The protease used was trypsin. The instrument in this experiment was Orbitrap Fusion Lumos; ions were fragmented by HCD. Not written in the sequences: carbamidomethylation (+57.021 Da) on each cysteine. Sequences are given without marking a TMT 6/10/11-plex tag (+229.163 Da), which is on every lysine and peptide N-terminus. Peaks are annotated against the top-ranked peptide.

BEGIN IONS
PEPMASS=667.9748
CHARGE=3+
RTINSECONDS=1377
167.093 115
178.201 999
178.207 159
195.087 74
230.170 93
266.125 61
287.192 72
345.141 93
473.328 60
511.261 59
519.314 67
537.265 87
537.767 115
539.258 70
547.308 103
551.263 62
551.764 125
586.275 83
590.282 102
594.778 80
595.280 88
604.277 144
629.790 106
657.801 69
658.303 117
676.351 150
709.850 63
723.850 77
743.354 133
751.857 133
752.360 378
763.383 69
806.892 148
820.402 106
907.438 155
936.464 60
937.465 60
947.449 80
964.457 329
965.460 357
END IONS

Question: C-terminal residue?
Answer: The residue is serine (S).

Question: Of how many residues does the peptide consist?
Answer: Its length is 18 residues.

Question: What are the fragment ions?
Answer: 287.192 b1 +G; 547.308 b3 +PY; 676.351 b4 +E; 763.383 b5 +S; 820.402 b6 +G; 907.438 b7 +S; 964.457 b8 +G; 551.263 b9++ +H; 594.778 b10++ +S; 751.857 b14++; 345.141 y3-H2O; 657.801 b12-H2O++; 519.314 a3; 936.464 a8; 230.170 whole tag; 595.280 b10++ M+1; 937.465 a8 M+1; 965.460 b8 M+1

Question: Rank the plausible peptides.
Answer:
#1 GPYESGSGHSSGLGHQES, probability 99%